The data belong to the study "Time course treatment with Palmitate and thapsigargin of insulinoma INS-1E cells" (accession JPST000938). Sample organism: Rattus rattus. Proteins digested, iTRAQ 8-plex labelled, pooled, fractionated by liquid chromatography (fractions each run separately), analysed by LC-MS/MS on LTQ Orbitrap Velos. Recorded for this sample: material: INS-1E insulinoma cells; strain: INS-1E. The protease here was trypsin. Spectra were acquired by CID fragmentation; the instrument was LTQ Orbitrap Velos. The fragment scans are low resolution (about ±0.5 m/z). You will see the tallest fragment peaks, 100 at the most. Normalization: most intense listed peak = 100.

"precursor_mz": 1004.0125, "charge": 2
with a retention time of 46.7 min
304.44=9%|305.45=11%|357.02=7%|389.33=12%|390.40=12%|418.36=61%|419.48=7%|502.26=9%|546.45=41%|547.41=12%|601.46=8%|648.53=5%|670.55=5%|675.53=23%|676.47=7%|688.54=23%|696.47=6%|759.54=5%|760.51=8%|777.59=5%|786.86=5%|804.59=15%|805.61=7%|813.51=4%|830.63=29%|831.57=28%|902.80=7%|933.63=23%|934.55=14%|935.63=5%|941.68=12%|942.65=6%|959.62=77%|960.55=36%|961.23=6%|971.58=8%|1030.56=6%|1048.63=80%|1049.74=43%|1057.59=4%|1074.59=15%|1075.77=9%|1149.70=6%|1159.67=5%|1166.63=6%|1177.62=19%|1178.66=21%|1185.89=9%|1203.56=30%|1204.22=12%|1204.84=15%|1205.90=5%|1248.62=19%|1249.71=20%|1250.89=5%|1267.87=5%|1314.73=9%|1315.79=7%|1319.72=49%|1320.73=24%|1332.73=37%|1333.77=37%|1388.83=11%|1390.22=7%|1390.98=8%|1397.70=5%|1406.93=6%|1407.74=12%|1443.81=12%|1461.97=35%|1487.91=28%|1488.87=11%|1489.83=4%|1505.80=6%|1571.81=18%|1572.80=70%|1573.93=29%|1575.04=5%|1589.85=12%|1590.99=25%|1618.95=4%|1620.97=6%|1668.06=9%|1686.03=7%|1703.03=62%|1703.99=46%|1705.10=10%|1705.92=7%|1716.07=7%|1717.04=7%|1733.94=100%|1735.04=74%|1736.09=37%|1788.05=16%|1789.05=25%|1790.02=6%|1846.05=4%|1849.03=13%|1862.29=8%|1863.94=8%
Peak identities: 389.33 -> y3 +DVR, 502.26 -> y4 +L, 601.46 -> y5 +V, 688.54 -> y6 +S, 759.54 -> y7 +A, 830.63 -> y8 +A, 959.62 -> y9 +E, 1074.59 -> y10 +D, 1203.56 -> y11 +E, 1332.73 -> y12 +E, 1461.97 -> y13 +E, 1589.85 -> y14 +Q, 418.36 -> b1 +[iTRAQ8plex]-I, 546.45 -> b2 +Q, 675.53 -> b3 +E, 804.59 -> b4 +E, 933.63 -> b5 +E, 1048.63 -> b6 +D, 1177.62 -> b7 +E, 1248.62 -> b8 +A, 1319.72 -> b9 +A, 1505.80 -> b11 +SV, 1618.95 -> b12 +L, 1733.94 -> b13 +D, 670.55 -> y6-H2O, 813.51 -> y8-NH3, 941.68 -> y9-H2O, 1057.59 -> y10-NH3, 1314.73 -> y12-H2O, 1443.81 -> y13-H2O, 1571.81 -> y14-H2O, 1572.80 -> y14-NH3, 1030.56 -> b6-H2O, 1159.67 -> b7-H2O, 1388.83 -> b10-H2O, 1487.91 -> b11-H2O, 1716.07 -> b13-H2O, 390.40 -> a1, 1149.70 -> a7, 419.48 -> b1 M+1, 547.41 -> b2 M+1, 676.47 -> b3 M+1, 805.61 -> b4 M+1, 934.55 -> b5 M+1, 960.55 -> y9 M+1, 1049.74 -> b6 M+1, 1075.77 -> y10 M+1, 1320.73 -> b9 M+1, 1333.77 -> y12 M+1, 1488.87 -> b11-H2O M+1, 1573.93 -> y14-NH3 M+1, 1735.04 -> b13 M+1
Candidate: [iTRAQ8plex]-IQEEEDEAASVLDVR, probability 99%
Modifications: an iTRAQ 8-plex tag on the N-terminus
Chemical formula: C77[13C]7H139N22[15N]O33
Mass error: -0.3 ppm
Share of listed intensity explained: 69%
Backbone bonds with an ion: 13 of 14
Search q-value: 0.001
Protein match: REST corepressor 1 (Rcor1, M0R3J8)
Residues: 462-476
Measured neutral mass: 2006.010 Da